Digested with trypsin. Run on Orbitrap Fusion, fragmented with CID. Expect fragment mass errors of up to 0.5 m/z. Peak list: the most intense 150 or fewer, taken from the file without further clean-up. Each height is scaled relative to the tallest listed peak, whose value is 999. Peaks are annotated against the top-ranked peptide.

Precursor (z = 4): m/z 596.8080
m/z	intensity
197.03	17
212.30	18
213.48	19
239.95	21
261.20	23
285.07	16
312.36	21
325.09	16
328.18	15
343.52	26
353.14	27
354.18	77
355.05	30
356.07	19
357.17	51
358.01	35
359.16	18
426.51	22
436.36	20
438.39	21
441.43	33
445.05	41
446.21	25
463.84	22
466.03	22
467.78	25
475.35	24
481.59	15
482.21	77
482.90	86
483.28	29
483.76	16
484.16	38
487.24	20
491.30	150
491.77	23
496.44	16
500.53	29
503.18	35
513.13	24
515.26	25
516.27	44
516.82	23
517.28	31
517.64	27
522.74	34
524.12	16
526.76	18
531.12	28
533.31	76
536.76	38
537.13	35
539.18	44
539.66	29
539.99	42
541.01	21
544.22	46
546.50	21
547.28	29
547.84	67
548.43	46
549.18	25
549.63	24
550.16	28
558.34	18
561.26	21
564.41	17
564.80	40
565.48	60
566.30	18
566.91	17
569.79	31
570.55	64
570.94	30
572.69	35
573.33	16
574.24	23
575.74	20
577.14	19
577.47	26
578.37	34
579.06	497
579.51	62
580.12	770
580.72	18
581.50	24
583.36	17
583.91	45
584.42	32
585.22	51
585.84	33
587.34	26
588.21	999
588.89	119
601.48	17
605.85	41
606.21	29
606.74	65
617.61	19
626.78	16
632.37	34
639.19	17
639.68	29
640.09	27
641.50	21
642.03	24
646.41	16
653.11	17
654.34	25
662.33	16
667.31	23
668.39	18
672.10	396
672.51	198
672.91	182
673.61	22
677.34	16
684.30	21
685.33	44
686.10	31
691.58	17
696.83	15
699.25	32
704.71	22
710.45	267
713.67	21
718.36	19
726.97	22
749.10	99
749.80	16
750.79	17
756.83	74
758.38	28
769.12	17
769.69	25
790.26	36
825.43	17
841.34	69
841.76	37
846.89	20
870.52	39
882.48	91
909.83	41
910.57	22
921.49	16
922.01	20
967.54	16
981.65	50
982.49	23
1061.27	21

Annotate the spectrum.
* 588.21 = b10(2+)
* 579.06 = b10-H2O(2+)
* 672.10 = y17(3+)
* 710.45 = y6
* 749.10 = b13-H2O(2+)
* 870.52 = y7
* 547.28 = y5

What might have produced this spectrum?
1. QQNPVHTQQLPDKC(cam)YTLSVK (prob. 99%)

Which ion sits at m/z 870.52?
That's y7 at m/z 870.52, in other words the last 7 residues (CYTLSVK), charge 1+.

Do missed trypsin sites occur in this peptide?
Cleavage did not occur after K13; the total is 1.

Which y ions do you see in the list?
y5, y6, y7 and y17.